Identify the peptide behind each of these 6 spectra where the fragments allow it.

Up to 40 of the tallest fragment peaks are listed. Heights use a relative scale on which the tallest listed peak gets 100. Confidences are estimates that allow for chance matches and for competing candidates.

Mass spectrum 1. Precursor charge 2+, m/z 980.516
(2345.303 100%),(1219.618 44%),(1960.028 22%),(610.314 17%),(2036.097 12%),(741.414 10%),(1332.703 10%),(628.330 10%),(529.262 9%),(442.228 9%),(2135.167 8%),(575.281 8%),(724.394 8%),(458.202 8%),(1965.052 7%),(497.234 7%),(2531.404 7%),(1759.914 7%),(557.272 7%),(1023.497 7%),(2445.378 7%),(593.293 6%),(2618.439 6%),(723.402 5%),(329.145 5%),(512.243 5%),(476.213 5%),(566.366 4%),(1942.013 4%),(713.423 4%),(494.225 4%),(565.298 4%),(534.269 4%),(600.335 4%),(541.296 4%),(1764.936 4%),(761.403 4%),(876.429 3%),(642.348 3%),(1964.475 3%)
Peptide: ISVNN[Deamidated]VLPVFDNLMQQK
Assignment confidence: medium
Other candidates: ISVN[Deamidated]NVLPVFDNLMQQK [very low]
The fragments leave the site open.
From protein: Cathepsin D (CTSD, P07339)
Protein positions: 206-222
Taxon: Homo sapiens
Matched peaks (first sequence):
(2345.303 100%) (?),(1219.618 44%) (y10),(1960.028 22%) (p),(610.314 17%) (y10(2+)),(2036.097 12%) (?),(741.414 10%) (b7),(1332.703 10%) (y11),(628.330 10%) (b6),(529.262 9%) (b5),(442.228 9%) (NN[Deamidated]VL internal),(2135.167 8%) (?),(575.281 8%) (?),(724.394 8%) (b7-NH3),(458.202 8%) (?),(1965.052 7%) (?),(497.234 7%) (?),(2531.404 7%) (?),(1759.914 7%) (y15),(557.272 7%) (?),(1023.497 7%) (y8),(2445.378 7%) (?),(593.293 6%) (?),(2618.439 6%) (?),(723.402 5%) (b7-H2O),(329.145 5%) (VNN[Deamidated] internal),(512.243 5%) (y8(2+)),(476.213 5%) (VFDN internal),(566.366 4%) (?),(1942.013 4%) (?),(713.423 4%) (a7),(494.225 4%) (?),(565.298 4%) (?),(534.269 4%) (y4),(600.335 4%) (a6),(541.296 4%) (?),(1764.936 4%) (?),(761.403 4%) (y6),(876.429 3%) (y7),(642.348 3%) (?),(1964.475 3%) (?)

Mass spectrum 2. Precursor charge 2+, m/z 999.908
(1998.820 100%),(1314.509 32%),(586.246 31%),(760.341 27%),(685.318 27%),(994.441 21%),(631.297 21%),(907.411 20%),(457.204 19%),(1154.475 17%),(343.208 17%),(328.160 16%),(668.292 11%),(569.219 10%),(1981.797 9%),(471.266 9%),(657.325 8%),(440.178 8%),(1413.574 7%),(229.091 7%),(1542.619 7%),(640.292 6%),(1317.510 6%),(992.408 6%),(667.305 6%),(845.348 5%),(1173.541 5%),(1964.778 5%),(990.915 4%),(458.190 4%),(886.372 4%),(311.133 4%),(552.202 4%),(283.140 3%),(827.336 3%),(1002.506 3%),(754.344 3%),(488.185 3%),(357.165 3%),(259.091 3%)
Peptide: NNVEQ[Deamidated]VC[Carbamidomethyl]C[Carbamidomethyl]SFEC[Carbamidomethyl]QPAR
Assignment confidence: high
Modifications: deamidation on Q5, carbamidomethylation on C7, carbamidomethylation on C8 and carbamidomethylation on C12
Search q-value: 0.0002
From protein: Collagen alpha-1(VI) chain (COL6A1, P12109)
Protein positions: 241-256
Taxon: Homo sapiens
Matched peaks:
(1998.820 100%) (p),(1314.509 32%) (y10),(586.246 31%) (b5),(760.341 27%) (y6),(685.318 27%) (b6),(994.441 21%) (y8),(631.297 21%) (y5),(907.411 20%) (y7),(457.204 19%) (b4),(1154.475 17%) (y9),(343.208 17%) (y3),(328.160 16%) (b3),(668.292 11%) (b6-NH3),(569.219 10%) (b5-NH3),(1981.797 9%) (?),(471.266 9%) (y4),(657.325 8%) (a6),(440.178 8%) (b4-NH3),(1413.574 7%) (y11),(229.091 7%) (b2),(1542.619 7%) (y12),(640.292 6%) (?),(1317.510 6%) (?),(992.408 6%) (?),(667.305 6%) (b6-H2O),(845.348 5%) (b7),(1173.541 5%) (?),(1964.778 5%) (?),(990.915 4%) (p-H2O(2+)),(458.190 4%) (?),(886.372 4%) (?),(311.133 4%) (b3-NH3),(552.202 4%) (?),(283.140 3%) (?),(827.336 3%) (b7-H2O),(1002.506 3%) (?),(754.344 3%) (?),(488.185 3%) (?),(357.165 3%) (?),(259.091 3%) (EQ[Deamidated] internal)

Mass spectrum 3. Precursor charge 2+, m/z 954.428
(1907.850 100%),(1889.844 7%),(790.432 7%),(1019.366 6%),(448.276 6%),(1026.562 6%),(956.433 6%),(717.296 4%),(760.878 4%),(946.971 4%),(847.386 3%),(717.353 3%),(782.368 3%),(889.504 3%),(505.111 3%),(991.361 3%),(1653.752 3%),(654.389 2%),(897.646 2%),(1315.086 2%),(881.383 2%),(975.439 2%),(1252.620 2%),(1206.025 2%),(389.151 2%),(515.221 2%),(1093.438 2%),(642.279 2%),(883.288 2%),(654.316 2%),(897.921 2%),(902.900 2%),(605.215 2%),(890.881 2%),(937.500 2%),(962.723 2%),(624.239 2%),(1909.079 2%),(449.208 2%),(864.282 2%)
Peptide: no reliable match

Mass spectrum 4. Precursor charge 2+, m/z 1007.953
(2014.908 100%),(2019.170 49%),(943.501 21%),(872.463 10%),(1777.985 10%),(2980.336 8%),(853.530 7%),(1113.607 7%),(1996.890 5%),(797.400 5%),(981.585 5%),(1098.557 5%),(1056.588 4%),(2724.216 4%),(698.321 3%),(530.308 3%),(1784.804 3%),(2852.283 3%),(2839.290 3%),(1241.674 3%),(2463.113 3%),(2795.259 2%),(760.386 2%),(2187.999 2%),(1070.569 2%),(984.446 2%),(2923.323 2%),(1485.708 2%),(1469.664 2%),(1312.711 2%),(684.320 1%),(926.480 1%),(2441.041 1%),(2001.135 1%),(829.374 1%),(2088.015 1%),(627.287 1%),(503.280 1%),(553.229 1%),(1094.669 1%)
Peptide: MVSDINNAWGC[Carbamidomethyl]LEQVEK + a sodium ion in place of a proton (+21.982 Da) (site open)
Assignment confidence: low
Matched peaks:
(2014.908 100%) (p),(2019.170 49%) (?),(943.501 21%) (?),(872.463 10%) (?),(1777.985 10%) (?),(2980.336 8%) (?),(853.530 7%) (?),(1113.607 7%) (?),(1996.890 5%) (?),(797.400 5%) (?),(981.585 5%) (?),(1098.557 5%) (?),(1056.588 4%) (?),(2724.216 4%) (?),(698.321 3%) (?),(530.308 3%) (?),(1784.804 3%) (y15),(2852.283 3%) (?),(2839.290 3%) (?),(1241.674 3%) (?),(2463.113 3%) (?),(2795.259 2%) (?),(760.386 2%) (?),(2187.999 2%) (?),(1070.569 2%) (?),(984.446 2%) (y8),(2923.323 2%) (?),(1485.708 2%) (?),(1469.664 2%) (y12),(1312.711 2%) (?),(684.320 1%) (?),(926.480 1%) (?),(2441.041 1%) (?),(2001.135 1%) (?),(829.374 1%) (?),(2088.015 1%) (?),(627.287 1%) (?),(503.280 1%) (y4),(553.229 1%) (?),(1094.669 1%) (?)

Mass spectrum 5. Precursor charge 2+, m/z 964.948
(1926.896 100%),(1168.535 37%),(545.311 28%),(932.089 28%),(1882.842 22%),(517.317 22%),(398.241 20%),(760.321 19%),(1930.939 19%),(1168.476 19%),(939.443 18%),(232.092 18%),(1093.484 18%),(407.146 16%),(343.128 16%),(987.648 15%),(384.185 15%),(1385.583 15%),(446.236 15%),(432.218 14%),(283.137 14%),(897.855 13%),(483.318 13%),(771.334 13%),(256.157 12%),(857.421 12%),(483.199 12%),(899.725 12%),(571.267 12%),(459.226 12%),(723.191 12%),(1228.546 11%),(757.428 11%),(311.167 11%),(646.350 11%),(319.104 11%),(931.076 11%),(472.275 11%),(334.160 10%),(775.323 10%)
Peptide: unknown

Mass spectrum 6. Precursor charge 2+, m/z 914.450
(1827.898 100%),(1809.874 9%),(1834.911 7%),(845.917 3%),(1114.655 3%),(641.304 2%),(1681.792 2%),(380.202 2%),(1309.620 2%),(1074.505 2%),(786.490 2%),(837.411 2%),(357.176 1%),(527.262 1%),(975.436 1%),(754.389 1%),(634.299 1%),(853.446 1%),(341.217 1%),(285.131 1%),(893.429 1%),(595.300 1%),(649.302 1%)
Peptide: HFLENLVTAFDVGSEK + a sodium ion in place of a proton (+21.982 Da) (site open)
Assignment confidence: low
Matched peaks:
(1827.898 100%) (p),(1809.874 9%) (?),(1834.911 7%) (?),(845.917 3%) (y15(2+)),(1114.655 3%) (?),(641.304 2%) (b5),(1681.792 2%) (b15),(380.202 2%) (b3-H2O),(1309.620 2%) (b11),(1074.505 2%) (y10),(786.490 2%) (?),(837.411 2%) (y15-NH3(2+)),(357.176 1%) (?),(527.262 1%) (b4),(975.436 1%) (y9),(754.389 1%) (b6),(634.299 1%) (?),(853.446 1%) (b7),(341.217 1%) (?),(285.131 1%) (b2),(893.429 1%) (?),(595.300 1%) (?),(649.302 1%) (?)

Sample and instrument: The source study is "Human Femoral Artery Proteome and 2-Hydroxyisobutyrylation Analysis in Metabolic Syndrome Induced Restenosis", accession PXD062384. The sample was obtained from Homo sapiens. The peptides result from digestion with trypsin. Analysis was carried out on timsTOF Pro. Processing: isotope clusters collapsed and converted to charge 1; other peaks left as measured.